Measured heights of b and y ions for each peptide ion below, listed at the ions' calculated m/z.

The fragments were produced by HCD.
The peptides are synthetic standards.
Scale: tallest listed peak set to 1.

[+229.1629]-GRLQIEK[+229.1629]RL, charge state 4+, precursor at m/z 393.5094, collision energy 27
  222.150,0.25 (b2^2)
  323.234,1.00 (y3^2)
  342.721,0.25 (b4^2)
  387.755,0.75 (y4^2)
  428.612,0.75 (b7^3)
  428.949,0.25 (y8^3)
  444.297,1.00 (y5^2)
  463.785,1.00 (b6^2)
  508.327,0.50 (y6^2)

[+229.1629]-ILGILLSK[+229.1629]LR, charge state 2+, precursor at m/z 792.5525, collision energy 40
  175.119,0.40 (y1)
  343.254,1.00 (b1)
  456.338,0.42 (b2)
  513.360,0.46 (b3)
  621.429,0.11 (y9^2)
  626.444,0.36 (b4)
  705.497,0.09 (b9^2)
  732.493,0.15 (y4)
  739.528,0.20 (b5)
  845.577,0.14 (y5)
  852.612,0.14 (b6)
  958.661,0.27 (y6)
  1071.745,0.13 (y7)
  1128.767,0.84 (y8)
  1241.851,0.89 (y9)

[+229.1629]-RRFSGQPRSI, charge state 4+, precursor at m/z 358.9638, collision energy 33
  132.102,0.08 (y1)
  181.462,0.09 (b2^3)
  219.134,0.09 (y2)
  230.485,0.06 (b3^3)
  236.648,0.09 (y4^2)
  259.496,0.06 (b4^3)
  271.690,0.05 (b2^2)
  278.503,0.16 (b5^3)
  321.189,0.31 (b6^3)
  353.540,0.08 (b7^3)
  375.235,0.18 (y3)
  388.740,0.08 (b4^2)
  405.574,0.14 (b8^3)
  417.251,0.74 (b5^2)
  434.584,0.06 (b9^3)
  472.288,1.00 (y4)
  481.280,0.29 (b6^2)
  529.806,0.07 (b7^2)
  600.346,0.04 (y5)
  657.368,0.04 (y6)
  744.400,0.03 (y7)
  891.468,0.03 (y8)

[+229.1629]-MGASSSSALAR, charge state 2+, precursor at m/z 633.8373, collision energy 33
  175.119,1.00 (y1)
  246.156,0.12 (y2)
  359.240,0.06 (y3)
  361.211,0.67 (b1)
  418.232,0.26 (b2)
  430.277,0.05 (y4)
  489.269,0.21 (b3)
  517.309,0.07 (y5)
  576.301,0.12 (b4)
  604.341,0.09 (y6)
  663.333,0.08 (b5)
  691.373,0.16 (y7)
  750.365,0.10 (b6)
  778.405,0.20 (y8)
  837.397,0.23 (b7)
  849.442,0.15 (y9)
  906.464,0.73 (y10)
  908.435,0.68 (b8)
  1021.519,0.39 (b9)
  1092.556,0.40 (b10)

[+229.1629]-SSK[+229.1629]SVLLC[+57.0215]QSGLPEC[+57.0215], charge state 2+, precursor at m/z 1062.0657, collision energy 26
  179.048,0.03 (y1)
  308.091,0.02 (y2)
  405.144,0.81 (y3)
  518.228,0.03 (y4)
  587.384,0.03 (b7^2)
  662.281,0.02 (y6)
  667.399,0.02 (b8^2)
  731.429,0.07 (b9^2)
  774.945,0.11 (b10^2)
  803.455,0.31 (b11^2)
  859.997,1.00 (b12^2)
  947.593,0.05 (b5)
  973.045,0.18 (b14^2)
  1060.677,0.05 (b6)
  1173.761,0.08 (b7)
  1718.988,0.08 (b12)

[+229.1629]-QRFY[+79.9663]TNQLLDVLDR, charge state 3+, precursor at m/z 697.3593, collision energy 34
  120.081,0.02 (immonium F)
  175.119,1.00 (y1)
  257.669,0.18 (b2^2)
  290.146,0.08 (y2)
  331.203,0.06 (b3^2)
  358.229,0.04 (b1)
  403.230,0.13 (y3)
  452.718,0.12 (b4^2)
  502.298,0.78 (y4)
  503.241,0.08 (b5^2)
  514.330,0.02 (b2)
  560.263,0.32 (b6^2)
  617.325,0.39 (y5)
  624.292,0.98 (b7^2)
  661.398,0.02 (b3)
  680.834,0.69 (b8^2)
  730.409,0.47 (y6)
  737.376,0.19 (b9^2)
  794.890,0.74 (b10^2)
  843.493,0.17 (y7)
  844.424,0.10 (b11^2)
  866.925,0.02 (y13^2)
  900.966,0.03 (b12^2)
  958.479,0.18 (b13^2)
  971.552,0.03 (y8)
  1085.595,0.02 (y9)
  1119.519,0.02 (b6)
  1186.643,0.01 (y10)
  1247.577,0.02 (b7)

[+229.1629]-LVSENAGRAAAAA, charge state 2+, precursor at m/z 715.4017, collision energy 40
  161.092,0.13 (y2)
  232.129,0.03 (y3)
  343.254,1.00 (b1)
  442.323,0.53 (b2)
  528.804,0.34 (b8^2)
  529.355,0.21 (b3)
  530.305,0.07 (y6)
  564.322,0.07 (b9^2)
  587.326,0.13 (y7)
  599.841,0.18 (b10^2)
  635.359,0.22 (b11^2)
  658.397,0.42 (b4)
  670.878,0.14 (b12^2)
  772.440,0.73 (b5)
  843.477,0.25 (b6)
  900.499,0.20 (b7)
  901.449,0.16 (y10)
  988.481,0.56 (y11)
  1087.549,0.67 (y12)

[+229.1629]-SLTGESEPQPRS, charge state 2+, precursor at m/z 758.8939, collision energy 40
  317.202,0.93 (b1)
  359.204,0.26 (y3)
  430.286,0.34 (b2)
  531.334,0.29 (b3)
  584.315,1.00 (y5)
  588.355,0.19 (b4)
  713.358,0.29 (y6)
  717.398,0.59 (b5)
  800.390,0.50 (y7)
  804.430,0.56 (b6)
  933.473,0.45 (b7)
  986.454,0.20 (y9)
  1087.501,0.12 (y10)
  1200.585,0.27 (y11)

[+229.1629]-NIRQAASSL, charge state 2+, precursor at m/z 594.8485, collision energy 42
  132.102,0.68 (y1)
  219.134,1.00 (y2)
  306.166,0.10 (y3)
  344.213,0.92 (b1)
  371.232,0.36 (b4^2)
  406.751,0.36 (b5^2)
  442.269,0.32 (b6^2)
  457.297,0.65 (b2)
  485.785,0.29 (b7^2)
  529.301,0.26 (b8^2)
  576.299,0.02 (y6)
  613.398,0.25 (b3)
  732.400,0.10 (y7)
  741.457,0.04 (b4)
  812.494,0.05 (b5)
  845.484,0.08 (y8)
  883.531,0.05 (b6)
  970.563,0.04 (b7)

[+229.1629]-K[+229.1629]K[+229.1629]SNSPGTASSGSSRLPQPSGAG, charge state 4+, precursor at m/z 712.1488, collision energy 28
  147.076,0.04 (y2)
  204.098,0.04 (y3)
  291.130,0.01 (y4)
  388.183,0.37 (y5)
  496.643,0.04 (b8^3)
  520.322,0.10 (b9^3)
  549.333,0.13 (b10^3)
  578.344,0.08 (b11^3)
  597.351,0.05 (b12^3)
  613.294,0.05 (y7)
  616.900,0.02 (b5^2)
  626.361,0.03 (b13^3)
  655.372,0.01 (b14^3)
  707.406,0.10 (b15^3)
  726.378,0.02 (y8)
  744.461,0.03 (b8^2)
  745.100,0.15 (b16^3)
  777.451,0.02 (b17^3)
  779.980,0.05 (b9^2)
  820.138,1.00 (b18^3)
  823.496,0.05 (b10^2)
  867.012,0.01 (b11^2)
  881.499,0.13 (b20^3)
  882.479,0.06 (y9)
  895.522,0.03 (b12^2)
  900.506,0.16 (b21^3)
  1056.543,0.02 (y11)
  1113.565,0.03 (y12)
  1200.597,0.02 (y13)
  1287.629,0.02 (y14)

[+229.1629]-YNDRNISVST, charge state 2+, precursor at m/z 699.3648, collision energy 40
  120.066,0.20 (y1)
  207.098,0.35 (y2)
  393.234,0.32 (b1)
  446.230,0.02 (y8^2)
  446.727,0.54 (b5^2)
  503.269,0.16 (b6^2)
  506.282,0.01 (y5)
  507.276,0.32 (b2)
  546.785,0.78 (b7^2)
  596.320,0.17 (b8^2)
  622.303,1.00 (b3)
  639.836,0.21 (b9^2)
  776.426,0.56 (y7)
  778.405,0.10 (b4)
  891.453,0.11 (y8)
  892.447,0.11 (b5)
  1005.496,0.20 (y9)
  1092.564,0.15 (b7)
  1191.632,0.02 (b8)

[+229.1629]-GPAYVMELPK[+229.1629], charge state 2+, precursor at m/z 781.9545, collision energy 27
  287.192,0.21 (b1)
  376.276,0.06 (y1)
  384.244,0.02 (b2)
  455.282,0.11 (b3)
  473.328,1.00 (y2)
  586.413,0.26 (y3)
  618.345,0.23 (b4)
  638.862,0.04 (y9^2)
  715.455,0.10 (y4)
  717.413,0.25 (b5)
  846.496,0.21 (y5)
  848.454,0.12 (b6)
  945.564,0.10 (y6)
  977.496,0.23 (b7)
  1090.580,0.25 (b8)
  1108.627,0.03 (y7)
  1276.717,0.04 (y9)

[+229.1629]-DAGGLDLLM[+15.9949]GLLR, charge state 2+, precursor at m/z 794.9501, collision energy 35
  175.119,0.50 (y1)
  288.203,0.06 (y2)
  345.197,0.59 (b1)
  416.234,0.22 (b2)
  458.309,0.16 (y4)
  473.256,0.12 (b3)
  530.277,0.09 (b4)
  605.344,0.03 (y5)
  643.361,0.12 (b5)
  758.388,1.00 (b6)
  831.512,0.19 (y7)
  871.472,0.31 (b7)
  984.556,0.19 (b8)
  1244.703,0.06 (y12)

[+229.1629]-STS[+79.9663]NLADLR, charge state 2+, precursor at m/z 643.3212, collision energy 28
  175.119,0.08 (y1)
  288.203,1.00 (y2)
  317.202,0.03 (b1)
  403.230,0.03 (y3)
  418.250,0.02 (b2)
  474.267,0.03 (y4)
  587.351,0.02 (y5)
  701.394,0.06 (y6)
  812.375,0.02 (b5)
  883.412,0.03 (b6)
  998.439,0.20 (b7)